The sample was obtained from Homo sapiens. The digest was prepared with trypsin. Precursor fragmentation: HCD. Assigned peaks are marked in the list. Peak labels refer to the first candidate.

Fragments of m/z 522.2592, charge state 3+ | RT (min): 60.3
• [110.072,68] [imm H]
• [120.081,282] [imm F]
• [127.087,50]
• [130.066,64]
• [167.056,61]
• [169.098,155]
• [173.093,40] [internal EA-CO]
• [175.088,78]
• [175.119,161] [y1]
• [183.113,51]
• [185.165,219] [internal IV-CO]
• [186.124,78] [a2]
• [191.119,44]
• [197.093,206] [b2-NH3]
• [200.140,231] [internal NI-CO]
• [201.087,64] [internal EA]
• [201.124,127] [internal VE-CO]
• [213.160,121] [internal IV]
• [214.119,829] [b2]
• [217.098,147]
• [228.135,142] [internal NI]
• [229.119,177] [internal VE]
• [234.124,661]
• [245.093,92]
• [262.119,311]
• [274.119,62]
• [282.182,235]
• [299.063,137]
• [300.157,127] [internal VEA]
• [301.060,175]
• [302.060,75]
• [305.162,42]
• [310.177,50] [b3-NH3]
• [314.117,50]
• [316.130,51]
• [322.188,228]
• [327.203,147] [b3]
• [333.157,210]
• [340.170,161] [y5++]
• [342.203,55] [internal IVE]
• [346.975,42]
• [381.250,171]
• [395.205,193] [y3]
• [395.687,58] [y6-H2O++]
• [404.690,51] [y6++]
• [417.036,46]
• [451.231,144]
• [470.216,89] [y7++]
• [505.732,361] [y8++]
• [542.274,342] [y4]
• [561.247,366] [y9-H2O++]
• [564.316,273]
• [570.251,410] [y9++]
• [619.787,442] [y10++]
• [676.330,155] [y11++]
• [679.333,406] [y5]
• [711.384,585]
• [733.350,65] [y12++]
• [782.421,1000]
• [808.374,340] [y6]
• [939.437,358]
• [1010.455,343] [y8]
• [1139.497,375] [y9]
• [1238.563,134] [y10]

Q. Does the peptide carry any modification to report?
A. No.

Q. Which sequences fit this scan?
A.
* VNIVEAMEHFGYR - 0.99

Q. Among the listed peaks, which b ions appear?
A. b2 and b3.